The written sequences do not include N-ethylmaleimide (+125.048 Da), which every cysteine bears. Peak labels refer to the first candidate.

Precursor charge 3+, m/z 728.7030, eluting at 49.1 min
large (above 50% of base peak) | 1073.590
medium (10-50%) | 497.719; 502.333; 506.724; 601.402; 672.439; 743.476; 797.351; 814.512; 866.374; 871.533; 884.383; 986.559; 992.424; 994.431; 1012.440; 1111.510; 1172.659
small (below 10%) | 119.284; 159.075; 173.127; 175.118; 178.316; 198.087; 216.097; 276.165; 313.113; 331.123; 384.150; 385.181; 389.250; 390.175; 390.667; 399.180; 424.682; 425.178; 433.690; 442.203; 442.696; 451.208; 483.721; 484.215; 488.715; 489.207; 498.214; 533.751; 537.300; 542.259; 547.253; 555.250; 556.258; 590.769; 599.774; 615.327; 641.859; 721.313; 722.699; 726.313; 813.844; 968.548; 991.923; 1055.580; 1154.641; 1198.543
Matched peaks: {"b2": 159.08, "y1": 175.12, "internal SQ-H2O": 198.09, "internal SQ": 216.10, "y2": 276.17, "internal SDGA": 331.12, "y3": 389.25, "b9-H2O²⁺": 390.18, "b9-NH3²⁺": 390.67, "b9²⁺": 399.18, "b10-H2O²⁺": 433.69, "b10²⁺": 442.70, "b5": 484.22, "b11-H2O²⁺": 497.72, "b11-NH3²⁺": 498.21, "y4": 502.33, "b11²⁺": 506.72, "y11²⁺": 537.30, "b12-H2O²⁺": 547.25, "b6": 555.25, "b12²⁺": 556.26, "b13-H2O²⁺": 590.77, "b13²⁺": 599.77, "y5": 601.40, "y13-H2O²⁺": 641.86, "y6": 672.44, "b16²⁺": 721.31, "prec-H2O³⁺": 722.70, "b8": 726.31, "y7": 743.48, "b9": 797.35, "y8": 814.51, "b10-H2O": 866.37, "y9": 871.53, "b10": 884.38, "y10-H2O": 968.55, "y10": 986.56, "b11-H2O": 994.43, "b11": 1012.44, "y11-H2O": 1055.58, "y11": 1073.59, "b12": 1111.51, "y12-H2O": 1154.64, "y12": 1172.66, "b13": 1198.54}
Top candidate: TGSTHAGNASQVSDGAAAVLLTR
Confidence: confident
Competing matches: none
Mods: none
Molecular formula: C89H150N30O34
Calculated monoisotopic mass: 2183.0931 Da
Matched intensity: 86%
Cleavages seen: 18 of 22
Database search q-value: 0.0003
Measured neutral mass: 2183.087 Da
Order not shown by the fragments: T1-G2, S3-H5, G7-N8

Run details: Species in the dataset: Yarrowia lipolytica and Rhodotorula toruloides. Recorded for this sample: strain: IFO0880; material: cells; method: label-free data-dependent acquisition, Orbitrap Fusion Lumos. Digestion enzyme: trypsin. The spectra were recorded with HCD fragmentation.